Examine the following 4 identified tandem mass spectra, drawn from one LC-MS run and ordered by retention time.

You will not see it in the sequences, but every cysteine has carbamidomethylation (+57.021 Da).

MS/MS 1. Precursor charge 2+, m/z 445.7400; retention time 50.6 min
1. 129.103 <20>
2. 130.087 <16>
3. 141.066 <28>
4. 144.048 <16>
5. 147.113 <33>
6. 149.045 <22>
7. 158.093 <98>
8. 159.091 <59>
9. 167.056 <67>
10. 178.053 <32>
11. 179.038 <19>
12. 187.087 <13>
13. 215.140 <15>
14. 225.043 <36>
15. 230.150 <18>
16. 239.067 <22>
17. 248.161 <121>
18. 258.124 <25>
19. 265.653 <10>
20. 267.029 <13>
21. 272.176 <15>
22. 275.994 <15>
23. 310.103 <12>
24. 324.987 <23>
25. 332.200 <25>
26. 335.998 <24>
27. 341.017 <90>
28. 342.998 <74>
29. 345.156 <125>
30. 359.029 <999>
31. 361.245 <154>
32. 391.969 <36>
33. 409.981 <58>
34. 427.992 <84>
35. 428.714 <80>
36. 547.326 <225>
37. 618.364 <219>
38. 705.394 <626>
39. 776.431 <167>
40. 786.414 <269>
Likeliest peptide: NASAWLTK
Posterior probability: 0.99
Elemental formula: C40H63N11O12; Source protein: Myosin-11 (MYH11, P35749); Precursor neutral mass: 889.465 Da; Cleavage: one end was not made by the enzyme
Annotated peaks:
ion	m/z
y1-H2O	129.103
y1-NH3	130.087
y1	147.113
a2	158.093
immonium W	159.091
internal-LT	215.140
y2-H2O	230.150
y2	248.161
internal-AW	258.124
y4-NH3++	265.653
internal-SAW	345.156
y3	361.245
y4	547.326
y5	618.364
y6	705.394
y7	776.431

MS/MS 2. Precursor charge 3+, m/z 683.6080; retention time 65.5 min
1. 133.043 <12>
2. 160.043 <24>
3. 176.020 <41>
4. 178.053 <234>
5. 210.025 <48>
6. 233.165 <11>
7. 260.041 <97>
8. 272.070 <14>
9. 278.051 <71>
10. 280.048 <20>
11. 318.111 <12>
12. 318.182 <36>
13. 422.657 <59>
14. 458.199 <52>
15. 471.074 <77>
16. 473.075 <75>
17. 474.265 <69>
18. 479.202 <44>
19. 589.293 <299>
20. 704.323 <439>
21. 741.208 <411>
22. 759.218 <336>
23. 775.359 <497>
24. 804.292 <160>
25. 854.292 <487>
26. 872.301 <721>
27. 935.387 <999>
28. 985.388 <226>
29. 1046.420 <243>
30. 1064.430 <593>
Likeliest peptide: ECCHGDLLECADDRADL
Posterior probability: 0.99
Elemental formula: C79H125N25O33S3; Precursor neutral mass: 2047.802 Da; Cleavage: one end was not made by the enzyme
Annotated peaks:
ion	m/z
immonium C(cam)	133.043
b2-H2O	272.070
internal-ADDR	458.199
y4	474.265
y5	589.293
y6	704.323
b6-H2O	741.208
b6	759.218
y7	775.359
b7-H2O	854.292
b7	872.301
y8	935.387
b8	985.388
y9-H2O	1046.420
y9	1064.430

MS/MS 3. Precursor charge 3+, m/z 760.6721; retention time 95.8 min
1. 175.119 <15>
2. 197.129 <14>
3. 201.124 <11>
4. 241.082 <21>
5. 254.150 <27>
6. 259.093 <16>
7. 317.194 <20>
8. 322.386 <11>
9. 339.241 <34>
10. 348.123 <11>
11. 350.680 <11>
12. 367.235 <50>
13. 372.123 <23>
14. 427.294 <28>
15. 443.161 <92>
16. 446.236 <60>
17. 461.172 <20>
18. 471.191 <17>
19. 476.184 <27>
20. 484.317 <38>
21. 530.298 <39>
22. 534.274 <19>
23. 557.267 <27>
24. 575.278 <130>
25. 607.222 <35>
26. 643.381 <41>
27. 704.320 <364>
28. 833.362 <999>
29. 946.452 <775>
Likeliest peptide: M[Oxidation]AQ[Deamidated]QMLDLEEQLEEEEAAR
Posterior probability: 0.90
Alternatives: M[Oxidation]AQQ[Deamidated]MLDLEEQLEEEEAAR (0.05)
Elemental formula: C92H150N24O39S2; Source protein: Myosin-11 (MYH11, P35749); Precursor neutral mass: 2278.994 Da
Annotated peaks for the leading candidate:
ion	m/z
y1	175.119
internal-EE-H2O	241.082
internal-EE	259.093
y3	317.194
b3	348.123
y4	446.236
b4	476.184
y5-H2O	557.267
y5	575.278
b5	607.222
y6	704.320
y7	833.362
y8	946.452

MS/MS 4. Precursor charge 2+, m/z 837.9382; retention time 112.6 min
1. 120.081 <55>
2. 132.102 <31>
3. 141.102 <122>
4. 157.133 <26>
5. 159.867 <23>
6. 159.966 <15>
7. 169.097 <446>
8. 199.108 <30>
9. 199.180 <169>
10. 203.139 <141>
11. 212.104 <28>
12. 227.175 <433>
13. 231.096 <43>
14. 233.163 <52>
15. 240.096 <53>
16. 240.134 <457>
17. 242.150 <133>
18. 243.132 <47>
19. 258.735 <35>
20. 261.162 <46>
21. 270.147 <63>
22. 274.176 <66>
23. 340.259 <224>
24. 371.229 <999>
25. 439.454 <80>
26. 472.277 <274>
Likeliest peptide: LLLFSDGNSQGATPAAI
Posterior probability: 0.90
Elemental formula: C74H119N19O25; Source protein: Collagen alpha-1(VI) chain (COL6A1, P12109); Precursor neutral mass: 1673.862 Da; Cleavage: one end was not made by the enzyme
Annotated peaks:
ion	m/z
immonium F	120.081
y1	132.102
internal-PA-CO	141.102
internal-PA	169.097
internal-TP	199.108
a2	199.180
y2	203.139
b2	227.175
internal-LF-CO	233.163
internal-PAA	240.134
internal-LF	261.162
internal-ATP	270.147
y3	274.176
b3	340.259
y4	371.229
y5	472.277

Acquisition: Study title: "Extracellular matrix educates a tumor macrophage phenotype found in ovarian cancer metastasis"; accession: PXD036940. Sample: Homo sapiens. The sample: clinical group: ovarian cancer metastasis; extract: ECM enrichment, urea solubilization, trypsin digest. The enzyme used for digestion was trypsin. Acquisition instrument: Q Exactive.